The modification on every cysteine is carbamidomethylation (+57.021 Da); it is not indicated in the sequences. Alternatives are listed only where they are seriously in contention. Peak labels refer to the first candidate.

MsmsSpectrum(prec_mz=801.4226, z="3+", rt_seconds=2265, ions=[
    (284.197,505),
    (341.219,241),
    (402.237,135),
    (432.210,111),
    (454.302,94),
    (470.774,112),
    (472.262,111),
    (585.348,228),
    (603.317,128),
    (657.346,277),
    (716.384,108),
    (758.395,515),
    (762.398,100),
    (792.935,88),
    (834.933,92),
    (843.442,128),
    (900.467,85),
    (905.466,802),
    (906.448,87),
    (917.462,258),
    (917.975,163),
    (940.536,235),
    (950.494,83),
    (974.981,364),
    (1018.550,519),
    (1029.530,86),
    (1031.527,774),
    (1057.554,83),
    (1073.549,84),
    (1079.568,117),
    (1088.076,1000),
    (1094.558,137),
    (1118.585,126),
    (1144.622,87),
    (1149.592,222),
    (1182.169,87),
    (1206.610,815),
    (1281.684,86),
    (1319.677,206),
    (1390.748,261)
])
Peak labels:
1088.076  y_19++
1031.527  y_18++
974.981  y_17++
917.462  y_16++
341.219  b_3
603.317  y_5
1118.585  y_10
1079.568  y_19-NH3++
716.384  y_6
454.302  b_4
834.933  b_15-H2O++
900.467  b_16++
950.494  y_8
Proposed sequence: VQILDTELTRDPASFLAELDR
Estimated probability: 90%
Modifications: none; Error: -1.2 ppm; Bond coverage: 8 of 20; Source protein: Non-ribosomal peptide synthase (MXAN_4595, Q1D3L0); Position in protein: 681-701; Protein's organism: Myxococcus xanthus; Neutral mass: 2401.246 Da

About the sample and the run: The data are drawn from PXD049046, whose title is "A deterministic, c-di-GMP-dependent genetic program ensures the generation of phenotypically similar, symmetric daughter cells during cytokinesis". Organism: Myxococcus xanthus. Conditions of this sample: material: cells; treatment: biotin 100 µM and cephalexin 35 µg/ml; time: 4 h; medium: 1% CTT liquid medium; extract: streptavidin enrichment of biotinylated proteins, on-bead tryptic digest. The protease used was trypsin. Fragmentation by HCD; spectra measured on Orbitrap Exploris 480.